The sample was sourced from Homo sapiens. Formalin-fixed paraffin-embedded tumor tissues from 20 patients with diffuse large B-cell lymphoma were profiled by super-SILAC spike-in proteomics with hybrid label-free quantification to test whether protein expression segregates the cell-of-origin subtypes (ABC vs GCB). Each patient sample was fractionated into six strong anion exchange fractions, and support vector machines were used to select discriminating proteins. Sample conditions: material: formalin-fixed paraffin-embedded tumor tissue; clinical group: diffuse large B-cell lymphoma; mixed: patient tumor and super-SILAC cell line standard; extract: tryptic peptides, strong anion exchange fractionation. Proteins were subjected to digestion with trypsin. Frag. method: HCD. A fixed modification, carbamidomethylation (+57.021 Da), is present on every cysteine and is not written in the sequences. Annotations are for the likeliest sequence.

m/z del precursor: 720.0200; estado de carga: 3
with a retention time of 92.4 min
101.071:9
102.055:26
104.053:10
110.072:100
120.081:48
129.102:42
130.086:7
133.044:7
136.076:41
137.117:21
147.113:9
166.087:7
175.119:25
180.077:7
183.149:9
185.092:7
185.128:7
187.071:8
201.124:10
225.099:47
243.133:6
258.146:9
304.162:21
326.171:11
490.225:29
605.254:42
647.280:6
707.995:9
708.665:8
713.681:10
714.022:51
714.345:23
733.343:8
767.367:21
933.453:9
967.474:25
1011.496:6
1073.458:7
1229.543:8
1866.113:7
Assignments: 175.119: y1, 304.162: y2, 490.225: y4, 605.254: y5, 733.343: y6, 933.453: y8, 225.099: b2, 767.367: b8, 967.474: b10, 713.681: p-H2O^3, 714.022: p-NH3^3, 187.071: internal-AD, 201.124: internal-LS, 258.146: internal-SGI, 101.071: imm(Q), 102.055: imm(E), 110.072: imm(H)
First choice: HSSGIVADLSEQSLKDGEER picked at isotope +1 (prob. 0.90)
Molecular formula: C88H145N27O36
Monoisotopic mass: 2156.0346 Da
Observed mass: 2157.038 Da (M+1 peak)
Residues the ladder does not order: H1-S2, S3-D8, L9-S10, E11-Q12, S13-L14, G17-E18